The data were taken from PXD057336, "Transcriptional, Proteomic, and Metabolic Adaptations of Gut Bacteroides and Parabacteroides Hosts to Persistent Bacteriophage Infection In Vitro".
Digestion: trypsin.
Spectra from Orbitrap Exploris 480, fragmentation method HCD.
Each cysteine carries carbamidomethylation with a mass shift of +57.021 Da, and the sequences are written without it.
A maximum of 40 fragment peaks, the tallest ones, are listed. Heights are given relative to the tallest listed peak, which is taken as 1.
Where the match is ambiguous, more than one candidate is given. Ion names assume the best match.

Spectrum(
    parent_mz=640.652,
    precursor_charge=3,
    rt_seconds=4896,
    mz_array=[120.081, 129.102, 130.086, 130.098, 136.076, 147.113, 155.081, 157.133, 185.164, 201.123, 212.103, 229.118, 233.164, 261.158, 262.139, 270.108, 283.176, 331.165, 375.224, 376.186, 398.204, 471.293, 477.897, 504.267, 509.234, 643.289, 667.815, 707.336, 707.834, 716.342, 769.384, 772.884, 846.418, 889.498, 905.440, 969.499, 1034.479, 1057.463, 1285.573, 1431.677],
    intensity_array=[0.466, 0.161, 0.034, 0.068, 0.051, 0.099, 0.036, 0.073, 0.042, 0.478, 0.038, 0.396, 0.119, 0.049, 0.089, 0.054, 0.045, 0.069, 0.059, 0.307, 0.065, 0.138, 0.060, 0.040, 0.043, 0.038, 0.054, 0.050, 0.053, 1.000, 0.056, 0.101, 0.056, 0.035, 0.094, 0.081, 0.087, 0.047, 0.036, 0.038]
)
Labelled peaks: y1 +K at 147.113; y2 +D at 262.139; y3 +L at 375.224; y4 +E at 504.267; y8 at 905.440; y9 +E at 1034.479; y12++ +GDK at 667.815; y13 +P at 1431.677; y13++ at 716.342; y14++ +I at 772.884; y15++ +F at 846.418; b2 +DL at 229.118; b3 +F at 376.186; y1-H2O at 129.102; y1-NH3 at 130.086; y9-NH3++ at 509.234; y13-H2O++ at 707.336; y13-NH3++ at 707.834; a2 at 201.123; int PG at 155.081; int LF-CO at 233.164; int LF at 261.158; int PGD at 270.108; int PGDK at 398.204; int LFIP at 471.293; imm F at 120.081
Proposed sequence: DLFIPGDKEGMNVELDK (confidence 0.99)
Share of listed intensity explained: 85%
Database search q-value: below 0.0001
Neutral mass: 1918.934 Da
Residues the ladder does not order: D1-L2, G6-K8, G10-V13